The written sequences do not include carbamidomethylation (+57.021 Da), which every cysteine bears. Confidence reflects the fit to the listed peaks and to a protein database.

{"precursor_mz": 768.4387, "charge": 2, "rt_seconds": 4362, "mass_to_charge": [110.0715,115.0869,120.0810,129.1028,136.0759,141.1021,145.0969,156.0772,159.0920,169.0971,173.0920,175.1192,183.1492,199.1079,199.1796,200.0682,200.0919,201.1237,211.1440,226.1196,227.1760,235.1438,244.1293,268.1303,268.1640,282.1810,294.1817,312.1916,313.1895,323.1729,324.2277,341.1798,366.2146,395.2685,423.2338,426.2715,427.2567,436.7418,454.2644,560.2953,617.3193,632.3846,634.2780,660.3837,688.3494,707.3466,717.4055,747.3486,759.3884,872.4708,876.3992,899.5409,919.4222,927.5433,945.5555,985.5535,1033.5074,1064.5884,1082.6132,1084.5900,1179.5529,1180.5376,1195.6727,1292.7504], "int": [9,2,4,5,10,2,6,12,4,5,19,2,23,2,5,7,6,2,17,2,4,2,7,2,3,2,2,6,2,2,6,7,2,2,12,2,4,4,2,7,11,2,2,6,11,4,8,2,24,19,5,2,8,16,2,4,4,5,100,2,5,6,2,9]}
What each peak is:
y1 156.0772
y3 366.2146
y4 423.2338
y5 560.2953
y6 617.3193
y7 688.3494
y8 759.3884
y9 872.4708
y9^2+ 436.7418
y10 985.5535
y11 1082.6132
y12 1195.6727
y13 1292.7504
b2 173.0920
b3 244.1293
b4 341.1798
b5 454.2644
b3-H2O 226.1196
b4-H2O 323.1729
a2 145.0969
a4 313.1895
a5 426.2715
int AP-CO 141.1021
int AP 169.0971
int PL-CO 183.1492
int LL-CO 199.1796
int PL 211.1440
int LL 227.1760
int GPL 268.1640
int APL 282.1810
int LPL 324.2277
Imm-H 110.0715
Matches:
- TAAPLPLLAAGHGPLH: 99%
Mods: none | Formula: C71H114N20O18 | Theoretical neutral mass: 1534.8620 Da | Mass error: +0.6 ppm | Share of listed intensity explained: 71% | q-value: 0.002 | Protein: Uncharacterized protein LOC107965367 (LOC107965367, A0A7M7ILH5) | Species: Apis mellifera | Measured neutral mass: 1534.863 Da | Order not shown by the fragments: T1-A2, P14-L15

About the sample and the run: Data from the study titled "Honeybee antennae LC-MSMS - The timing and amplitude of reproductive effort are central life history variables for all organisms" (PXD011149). Sample source (organism): Apis mellifera. Protein digestion was performed with trypsin. Instrument | Q Exactive.